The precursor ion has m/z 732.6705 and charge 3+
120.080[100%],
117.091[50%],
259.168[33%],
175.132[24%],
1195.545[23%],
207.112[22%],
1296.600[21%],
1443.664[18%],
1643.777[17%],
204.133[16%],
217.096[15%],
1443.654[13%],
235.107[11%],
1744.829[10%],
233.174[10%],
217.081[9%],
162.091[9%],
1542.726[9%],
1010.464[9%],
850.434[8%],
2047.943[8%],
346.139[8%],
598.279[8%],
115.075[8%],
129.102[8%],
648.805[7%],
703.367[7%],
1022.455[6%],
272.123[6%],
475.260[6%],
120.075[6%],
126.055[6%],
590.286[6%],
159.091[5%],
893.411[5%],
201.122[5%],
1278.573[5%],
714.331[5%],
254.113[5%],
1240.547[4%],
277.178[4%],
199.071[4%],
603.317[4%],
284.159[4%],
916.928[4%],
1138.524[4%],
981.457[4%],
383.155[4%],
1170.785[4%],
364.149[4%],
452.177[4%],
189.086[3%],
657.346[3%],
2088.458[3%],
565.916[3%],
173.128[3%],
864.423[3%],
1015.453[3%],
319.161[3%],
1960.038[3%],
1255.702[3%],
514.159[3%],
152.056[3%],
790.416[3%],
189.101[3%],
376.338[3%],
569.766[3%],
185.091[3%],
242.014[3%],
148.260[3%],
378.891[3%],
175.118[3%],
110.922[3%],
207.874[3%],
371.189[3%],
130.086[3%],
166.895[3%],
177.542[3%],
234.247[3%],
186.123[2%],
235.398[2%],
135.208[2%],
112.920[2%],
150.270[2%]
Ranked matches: no confident match

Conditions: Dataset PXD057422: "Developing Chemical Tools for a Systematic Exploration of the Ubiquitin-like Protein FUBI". The sample comes from Homo sapiens. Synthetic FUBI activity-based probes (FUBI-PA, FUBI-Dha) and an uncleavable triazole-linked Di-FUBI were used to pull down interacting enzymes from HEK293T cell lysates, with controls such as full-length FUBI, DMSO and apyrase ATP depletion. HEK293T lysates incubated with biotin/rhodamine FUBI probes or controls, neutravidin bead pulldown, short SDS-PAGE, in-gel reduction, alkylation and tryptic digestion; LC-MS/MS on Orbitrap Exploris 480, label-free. Sample details: strain: HEK293T; material: cell lysate pulldown; extract: neutravidin affinity pulldown. The proteins were cleaved with trypsin. Spectrometer: Orbitrap Exploris 480. The peak lists were processed by MaxQuant, which moves fragments of known charge to their 1+ m/z.